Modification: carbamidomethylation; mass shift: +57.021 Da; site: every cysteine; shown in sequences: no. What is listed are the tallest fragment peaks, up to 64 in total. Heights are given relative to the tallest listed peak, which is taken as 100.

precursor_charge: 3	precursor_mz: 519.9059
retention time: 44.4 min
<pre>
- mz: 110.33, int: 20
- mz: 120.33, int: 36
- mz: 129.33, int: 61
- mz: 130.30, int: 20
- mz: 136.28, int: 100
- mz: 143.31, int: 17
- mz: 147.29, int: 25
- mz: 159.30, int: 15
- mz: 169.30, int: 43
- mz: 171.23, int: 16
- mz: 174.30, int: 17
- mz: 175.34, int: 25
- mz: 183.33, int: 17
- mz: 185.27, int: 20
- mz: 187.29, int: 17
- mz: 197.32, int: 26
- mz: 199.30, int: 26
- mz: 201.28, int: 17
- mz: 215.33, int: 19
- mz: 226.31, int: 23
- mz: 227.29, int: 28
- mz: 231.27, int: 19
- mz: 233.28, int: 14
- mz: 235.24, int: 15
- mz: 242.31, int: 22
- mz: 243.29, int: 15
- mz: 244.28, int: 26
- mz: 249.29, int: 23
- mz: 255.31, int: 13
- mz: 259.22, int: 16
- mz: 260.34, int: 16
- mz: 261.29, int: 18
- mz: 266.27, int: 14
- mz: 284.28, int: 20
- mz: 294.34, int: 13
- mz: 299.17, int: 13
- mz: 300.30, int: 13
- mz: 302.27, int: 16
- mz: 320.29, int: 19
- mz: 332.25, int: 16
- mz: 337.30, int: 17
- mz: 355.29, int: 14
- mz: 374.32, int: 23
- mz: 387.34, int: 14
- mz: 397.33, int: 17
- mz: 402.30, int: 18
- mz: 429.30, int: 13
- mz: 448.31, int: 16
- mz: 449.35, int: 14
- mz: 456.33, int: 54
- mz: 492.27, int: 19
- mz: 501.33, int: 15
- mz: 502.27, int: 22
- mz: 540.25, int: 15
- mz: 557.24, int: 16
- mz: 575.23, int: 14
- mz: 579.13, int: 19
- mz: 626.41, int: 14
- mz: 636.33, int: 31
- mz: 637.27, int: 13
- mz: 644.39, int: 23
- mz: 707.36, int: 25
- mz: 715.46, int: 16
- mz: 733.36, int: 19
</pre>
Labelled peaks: 147.29 -> y(1), 337.30 -> y(2), 169.30 -> y(2)++, 579.13 -> y(4), 636.33 -> y(5), 707.36 -> y(6), 492.27 -> y(8)++, 575.23 -> b(5), 136.28 -> imm. Y, 637.27 -> y(5) isotope
Candidate sequences:
* ENSEDIYAGIEW[Trp->Kynurenin]K	90%
Mods: oxidation to kynurenine on W12
Calculated mass: 1556.6995 Da
Precursor mass error: -2.3 ppm
Explained intensity: 22%
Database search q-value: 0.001
Protein: Isocitrate dehydrogenase [NADP] (icd, P08200)
Residues: 154-166
Species: Escherichia coli
Observed mass: 1556.696 Da
Order taken from the database: E1-D5, I6-Y7, I10-E11

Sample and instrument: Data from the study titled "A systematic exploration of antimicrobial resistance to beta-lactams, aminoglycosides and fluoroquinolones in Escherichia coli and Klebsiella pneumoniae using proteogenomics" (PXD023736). The material is from Escherichia coli. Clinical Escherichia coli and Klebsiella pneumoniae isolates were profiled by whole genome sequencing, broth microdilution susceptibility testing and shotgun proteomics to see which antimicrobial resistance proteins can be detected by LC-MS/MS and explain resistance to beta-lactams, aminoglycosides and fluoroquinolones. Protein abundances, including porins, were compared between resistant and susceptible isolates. Peptides were produced with trypsin as the protease. The mass spectrometer used was Orbitrap Fusion Lumos, with HCD as the fragmentation method. Fragment masses are of low resolution, good to about 0.5 m/z.